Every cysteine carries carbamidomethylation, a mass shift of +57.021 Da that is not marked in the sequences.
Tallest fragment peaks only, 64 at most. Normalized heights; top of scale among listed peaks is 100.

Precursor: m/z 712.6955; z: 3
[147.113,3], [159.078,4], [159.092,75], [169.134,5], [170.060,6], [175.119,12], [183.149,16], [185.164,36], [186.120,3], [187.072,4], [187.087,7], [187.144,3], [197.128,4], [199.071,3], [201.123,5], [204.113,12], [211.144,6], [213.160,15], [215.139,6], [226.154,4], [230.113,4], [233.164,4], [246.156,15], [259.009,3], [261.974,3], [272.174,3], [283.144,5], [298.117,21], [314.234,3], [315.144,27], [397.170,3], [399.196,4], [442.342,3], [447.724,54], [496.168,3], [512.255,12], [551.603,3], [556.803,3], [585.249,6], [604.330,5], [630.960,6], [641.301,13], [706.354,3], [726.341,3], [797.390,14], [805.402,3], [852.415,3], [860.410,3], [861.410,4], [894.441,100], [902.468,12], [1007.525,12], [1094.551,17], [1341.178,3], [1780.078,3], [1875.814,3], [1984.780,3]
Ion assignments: 175.119 (y1+) | 246.156 (y2+) | 512.255 (y4+) | 641.301 (y5+) | 797.390 (y7+) | 399.196 (y7++) | 894.441 (y8+) | 447.724 (y8++) | 1007.525 (y9+) | 1094.551 (y10+) | 604.330 (y11++) | 805.402 (y15++) | 213.160 (b2+) | 860.410 (y16-H2O++) | 185.164 (a2+) | 159.078 (int(GT)) | 183.149 (int(LP-CO)) | 201.123 (int(LS)) | 211.144 (int(LP)) | 315.144 (int(WQ)) | 159.092 (Imm-W)
ID: VLWQGTEDLSLPGVEHEAR - 99%
Modified residues: none; Elemental formula: C94H146N26O31; Theoretical neutral mass: 2135.0647 Da; Precursor mass error: -0.0 ppm; Share of listed intensity explained: 72%; Bond coverage: 11 of 18; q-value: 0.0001; Precursor neutral mass: 2135.065 Da; Order taken from the database: V1-L2, W3-Q4, G5-D8, G13-V14, H16-E17

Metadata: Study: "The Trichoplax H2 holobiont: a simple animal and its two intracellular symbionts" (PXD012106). The origin of the sample is Trichoplax sp. H2. FASP digestion of pooled Trichoplax (10 or 30 animals), 0.8-3 ug peptide, nanoLC 75 cm C18 column with 460 min gradient, Q Exactive Plus. The sample: material: whole animals. Protease used: trypsin. Which fragmentation method? HCD.